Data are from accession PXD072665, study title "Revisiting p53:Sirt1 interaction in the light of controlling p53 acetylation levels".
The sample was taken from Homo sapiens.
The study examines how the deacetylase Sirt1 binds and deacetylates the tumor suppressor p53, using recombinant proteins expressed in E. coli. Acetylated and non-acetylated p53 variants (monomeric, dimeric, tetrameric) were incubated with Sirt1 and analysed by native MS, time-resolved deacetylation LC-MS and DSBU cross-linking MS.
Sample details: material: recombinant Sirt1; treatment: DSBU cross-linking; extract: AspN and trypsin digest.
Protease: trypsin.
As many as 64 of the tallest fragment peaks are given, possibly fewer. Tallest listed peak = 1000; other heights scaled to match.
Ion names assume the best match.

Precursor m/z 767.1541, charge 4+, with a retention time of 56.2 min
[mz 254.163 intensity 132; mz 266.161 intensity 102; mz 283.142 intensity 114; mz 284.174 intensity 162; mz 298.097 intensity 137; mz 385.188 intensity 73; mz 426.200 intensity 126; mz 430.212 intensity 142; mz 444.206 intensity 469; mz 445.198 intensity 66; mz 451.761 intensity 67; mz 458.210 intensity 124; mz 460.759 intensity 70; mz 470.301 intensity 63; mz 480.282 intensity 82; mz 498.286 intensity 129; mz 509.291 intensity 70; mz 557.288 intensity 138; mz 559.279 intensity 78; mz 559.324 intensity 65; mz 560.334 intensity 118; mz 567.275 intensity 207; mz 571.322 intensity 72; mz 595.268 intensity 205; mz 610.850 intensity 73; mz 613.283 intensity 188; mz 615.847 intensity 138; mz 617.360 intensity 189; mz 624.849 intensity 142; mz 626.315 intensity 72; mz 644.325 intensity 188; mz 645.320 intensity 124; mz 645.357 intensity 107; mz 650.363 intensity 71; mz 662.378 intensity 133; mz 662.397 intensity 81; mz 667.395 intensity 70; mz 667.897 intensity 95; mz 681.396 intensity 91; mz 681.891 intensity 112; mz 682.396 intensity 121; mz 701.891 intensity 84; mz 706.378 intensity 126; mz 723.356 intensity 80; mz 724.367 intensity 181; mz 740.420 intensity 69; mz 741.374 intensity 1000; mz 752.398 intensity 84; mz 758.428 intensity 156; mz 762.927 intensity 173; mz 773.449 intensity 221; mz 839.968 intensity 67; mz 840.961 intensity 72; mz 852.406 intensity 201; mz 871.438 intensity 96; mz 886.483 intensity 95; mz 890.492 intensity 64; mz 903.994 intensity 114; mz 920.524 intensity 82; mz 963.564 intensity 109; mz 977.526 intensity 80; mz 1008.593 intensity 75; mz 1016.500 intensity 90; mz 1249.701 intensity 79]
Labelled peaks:
| m/z | ion |
|---|---|
| 284.17 | y2 |
| 444.21 | y3 |
| 557.29 | y4 |
| 644.33 | y5 |
| 741.37 | y6 |
| 1016.50 | y8 |
| 852.41 | y14^2 |
| 706.38 | y23^4 |
| 681.89 | b11^2 |
| 266.16 | y2-H2O |
| 626.32 | y5-H2O |
| 723.36 | y6-H2O |
| 871.44 | b7-NH3 |
| 283.14 | internal PGQ |
| 430.21 | internal PGQF |
| 458.21 | internal PSLC[Carbamidomethyl] |
| 498.29 | internal PRPF |
| 595.27 | internal PSLC[Carbamidomethyl]H |
| 645.36 | internal PRPFF |
| 773.45 | internal PRPFFK |
| 682.40 | b11^2 iso1 |
Ranked matches:
#1 KDPRPFFKFAKEIYPGQFQPSLC[Carbamidomethyl]HK (probable, 90%)
Precursor error: +4.2 ppm | Explained intensity: 48% | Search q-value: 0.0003 | Species: Homo sapiens | Residues whose order the peaks leave open: K1-D2, P3-K11, E12-Q17, F18-Q19, H24-K25